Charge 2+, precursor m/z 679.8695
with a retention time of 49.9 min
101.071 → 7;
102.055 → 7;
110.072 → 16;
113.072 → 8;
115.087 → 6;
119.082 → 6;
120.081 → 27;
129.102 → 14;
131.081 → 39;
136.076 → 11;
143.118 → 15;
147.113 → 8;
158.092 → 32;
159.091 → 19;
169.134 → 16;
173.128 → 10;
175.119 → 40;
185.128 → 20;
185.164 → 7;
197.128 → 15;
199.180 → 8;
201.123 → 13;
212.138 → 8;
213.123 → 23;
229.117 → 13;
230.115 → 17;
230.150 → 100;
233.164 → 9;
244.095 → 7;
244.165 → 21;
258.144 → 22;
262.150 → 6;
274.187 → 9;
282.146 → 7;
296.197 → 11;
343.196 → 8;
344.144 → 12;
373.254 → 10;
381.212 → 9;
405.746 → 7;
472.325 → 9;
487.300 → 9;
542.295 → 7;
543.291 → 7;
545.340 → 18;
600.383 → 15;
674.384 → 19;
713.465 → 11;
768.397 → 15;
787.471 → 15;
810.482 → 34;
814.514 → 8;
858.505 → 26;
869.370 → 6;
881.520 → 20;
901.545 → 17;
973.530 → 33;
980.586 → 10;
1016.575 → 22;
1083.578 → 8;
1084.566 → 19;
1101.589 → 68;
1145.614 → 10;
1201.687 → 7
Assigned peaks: no ion series assigned
Assignment: unassigned
Precursor neutral mass: 1357.724 Da

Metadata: The sample derives from Homo sapiens. Sample conditions: strain: HEK293T; material: cells; treatment: paclitaxel (mitotic arrest); time: mitosis; medium: DMEM with 10% fetal bovine serum; extract: anti-FLAG immunoprecipitation, in-gel digest. The peptides result from digestion with trypsin. Which instrument and fragmentation? Q Exactive HF and HCD.